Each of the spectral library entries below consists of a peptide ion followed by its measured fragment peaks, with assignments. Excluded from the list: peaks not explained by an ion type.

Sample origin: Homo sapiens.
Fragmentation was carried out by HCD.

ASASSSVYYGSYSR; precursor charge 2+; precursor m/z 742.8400
159.078 130 b2
212.106 84 b3-H2O
569.273 357 y5
732.342 540 y6
895.398 999 y7
994.463 403 y8
1081.508 372 y9
1168.542 205 y10
1255.573 204 y11
Conf.: very strong

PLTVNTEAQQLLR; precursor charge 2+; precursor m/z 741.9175
175.119 107 y1
183.149 510 a2
211.144 360 b2
294.181 203 b3-H2O
312.191 407 b3
393.249 86 b4-H2O
411.258 74 b4
728.440 273 y6
732.908 178 parent-H2O^2
857.481 237 y7
958.529 298 y8
1072.573 999 y9
1171.641 248 y10
1272.686 732 y11
Conf.: very strong

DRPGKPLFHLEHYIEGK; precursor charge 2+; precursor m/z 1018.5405
110.071 317 H immonium
129.102 330 y1-H2O
130.086 65 y1-NH3
136.076 162 Y immonium
147.113 160 y1
204.134 330 y2
255.108 513 b2-NH3
272.135 472 b2
283.177 138 internal PGK
301.129 92 internal HY
315.167 250 y3-H2O
333.176 360 y3
446.259 419 y4
543.256 184 internal LEHY
554.305 346 b5
609.323 433 y5
714.379 636 b12^2
746.382 384 y6
764.438 135 b7
787.402 112 b13-NH3^2
787.905 134 b13-NH3^2+i
795.912 999 b13^2
852.454 734 b14^2
875.429 134 y7
911.502 195 b8
916.975 778 b15^2
945.494 263 b16^2
961.024 518 y16^2
961.525 672 y16^2+i
988.511 138 y8
1009.533 393 parent-H2O^2
1010.031 735 parent-NH3^2
1048.566 192 b9
1125.559 121 y9
1161.652 160 b10
1290.692 386 b11
1427.754 244 b12
1482.766 175 y12
1483.773 212 y12+i
1590.827 101 b13
1764.930 127 y15
1765.921 155 y15+i
Conf.: very strong

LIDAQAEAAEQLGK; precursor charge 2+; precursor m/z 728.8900
129.102 196 y1-H2O
130.086 72 y1-NH3
147.113 100 y1
187.071 124 internal DA
199.181 999 a2
204.135 236 y2
227.175 212 b2
317.216 111 y3
342.203 471 b3
513.758 126 y10-H2O^2
524.277 166 b5-NH3
645.356 196 y6
716.390 414 y7
845.434 436 y8
916.480 719 y9
1115.578 200 y11
1230.596 885 y12
Conf.: very strong